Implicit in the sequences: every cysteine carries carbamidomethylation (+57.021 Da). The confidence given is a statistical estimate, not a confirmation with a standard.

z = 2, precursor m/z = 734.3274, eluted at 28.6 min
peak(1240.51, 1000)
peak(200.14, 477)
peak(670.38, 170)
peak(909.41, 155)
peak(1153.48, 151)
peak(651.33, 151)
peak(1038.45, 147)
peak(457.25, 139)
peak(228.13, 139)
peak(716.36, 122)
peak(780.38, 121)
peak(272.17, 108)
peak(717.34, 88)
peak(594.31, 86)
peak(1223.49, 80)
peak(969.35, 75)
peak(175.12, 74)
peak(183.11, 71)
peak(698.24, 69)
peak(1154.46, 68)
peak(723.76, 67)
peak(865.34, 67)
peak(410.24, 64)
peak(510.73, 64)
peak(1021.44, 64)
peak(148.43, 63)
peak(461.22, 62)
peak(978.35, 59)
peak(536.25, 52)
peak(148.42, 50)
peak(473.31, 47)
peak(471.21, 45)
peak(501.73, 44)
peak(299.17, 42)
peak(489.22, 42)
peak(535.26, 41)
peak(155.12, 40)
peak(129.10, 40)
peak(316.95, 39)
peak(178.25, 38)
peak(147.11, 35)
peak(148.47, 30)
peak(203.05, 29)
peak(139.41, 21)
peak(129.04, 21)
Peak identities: 1240.51 -> y11, 200.14 -> a2, 909.41 -> y8, 1153.48 -> y10, 651.33 -> y6, 1038.45 -> y9, 457.25 -> y4, 228.13 -> b2, 780.38 -> y7, 272.17 -> y2, 594.31 -> y5, 1223.49 -> y11-NH3, 175.12 -> y1, 510.73 -> y9-H2O++, 1021.44 -> y9-NH3
Sequence: NISDEEEGHGQPR
Match probability: 99%
PTMs: none
Molecular formula: C58H90N20O25
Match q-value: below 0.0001
Protein match: Chaperone DnaJ C-terminal domain-containing protein (g.7601, A0A1B6F892)
Measured neutral mass: 1466.640 Da
Order not shown by the fragments: N1-I2, G10-Q11

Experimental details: The study traces how sperm conjugation evolved across arthropods and uses comparative proteomics of spermatostyles (sperm conjugate structures) from true bugs to test for molecular convergence with beetles. Spermatostyles pooled from several males were prepared in two replicate samples per species, each split into four gel slices. Conditions of this sample: organism: Cuerna striata; material: spermatostyles (pooled from several males); extract: SDS-PAGE gel slice, in-gel tryptic digest; fraction: gel slice 2. Proteolytic enzyme: trypsin. Acquisition was done on Orbitrap Fusion Lumos.